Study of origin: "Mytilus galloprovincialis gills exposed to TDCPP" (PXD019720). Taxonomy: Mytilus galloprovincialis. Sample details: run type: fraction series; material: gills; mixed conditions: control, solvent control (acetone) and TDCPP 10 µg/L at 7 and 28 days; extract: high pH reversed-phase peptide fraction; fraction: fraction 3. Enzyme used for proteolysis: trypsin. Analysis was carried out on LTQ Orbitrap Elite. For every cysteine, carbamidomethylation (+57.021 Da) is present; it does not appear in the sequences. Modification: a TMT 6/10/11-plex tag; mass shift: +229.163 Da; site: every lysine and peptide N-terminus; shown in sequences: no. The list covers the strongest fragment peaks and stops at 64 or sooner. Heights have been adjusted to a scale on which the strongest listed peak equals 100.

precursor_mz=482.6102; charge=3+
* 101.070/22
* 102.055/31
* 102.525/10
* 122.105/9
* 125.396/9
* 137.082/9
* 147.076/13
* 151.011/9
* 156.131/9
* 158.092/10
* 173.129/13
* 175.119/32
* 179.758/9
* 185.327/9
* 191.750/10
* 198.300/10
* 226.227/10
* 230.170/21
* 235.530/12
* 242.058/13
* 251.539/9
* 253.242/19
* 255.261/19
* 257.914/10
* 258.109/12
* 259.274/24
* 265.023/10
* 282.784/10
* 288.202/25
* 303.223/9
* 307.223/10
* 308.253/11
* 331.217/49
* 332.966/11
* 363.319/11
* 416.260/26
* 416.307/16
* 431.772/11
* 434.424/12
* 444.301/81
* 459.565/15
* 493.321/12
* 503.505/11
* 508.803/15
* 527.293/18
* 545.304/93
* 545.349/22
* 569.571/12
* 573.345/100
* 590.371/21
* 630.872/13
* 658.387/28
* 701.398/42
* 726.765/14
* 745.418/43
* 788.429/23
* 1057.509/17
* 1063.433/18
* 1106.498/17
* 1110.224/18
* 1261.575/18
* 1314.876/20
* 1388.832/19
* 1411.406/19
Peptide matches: {"TLEQSIEQIR": 0.99}
Mods: only the fixed ones; Molecular formula: C59[13C]4H109N16[15N]O21; Calculated mass: 1444.8088 Da; Error: -0.1 ppm; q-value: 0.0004; Source protein: Tektin (MGAL_10B025588, A0A8B6GPN2); Location: 153-162; Organism: Mytilus galloprovincialis; Measured neutral mass: 1444.809 Da
Fragment matches:
* 101.070/22 (imm(Q))
* 102.055/31 (imm(E))
* 102.525/10 (?)
* 122.105/9 (?)
* 125.396/9 (?)
* 137.082/9 (?)
* 147.076/13 (?)
* 151.011/9 (?)
* 156.131/9 (?)
* 158.092/10 (y1-NH3)
* 173.129/13 (?)
* 175.119/32 (y1)
* 179.758/9 (?)
* 185.327/9 (?)
* 191.750/10 (?)
* 198.300/10 (?)
* 226.227/10 (?)
* 230.170/21 (cleaved tag)
* 235.530/12 (?)
* 242.058/13 (?)
* 251.539/9 (?)
* 253.242/19 (?)
* 255.261/19 (?)
* 257.914/10 (?)
* 258.109/12 (EQ internal)
* 259.274/24 (?)
* 265.023/10 (?)
* 282.784/10 (?)
* 288.202/25 (y2)
* 303.223/9 (a1)
* 307.223/10 (?)
* 308.253/11 (?)
* 331.217/49 (b1)
* 332.966/11 (?)
* 363.319/11 (?)
* 416.260/26 (y3)
* 416.307/16 (a2)
* 431.772/11 (?)
* 434.424/12 (?)
* 444.301/81 (b2)
* 459.565/15 (?)
* 493.321/12 (?)
* 503.505/11 (?)
* 508.803/15 (?)
* 527.293/18 (y4-H2O)
* 545.304/93 (y4)
* 545.349/22 (a3)
* 569.571/12 (?)
* 573.345/100 (b3)
* 590.371/21 (?)
* 630.872/13 (?)
* 658.387/28 (y5)
* 701.398/42 (b4)
* 726.765/14 (?)
* 745.418/43 (y6)
* 788.429/23 (b5)
* 1057.509/17 (?)
* 1063.433/18 (?)
* 1106.498/17 (?)
* 1110.224/18 (?)
* 1261.575/18 (?)
* 1314.876/20 (?)
* 1388.832/19 (?)
* 1411.406/19 (?)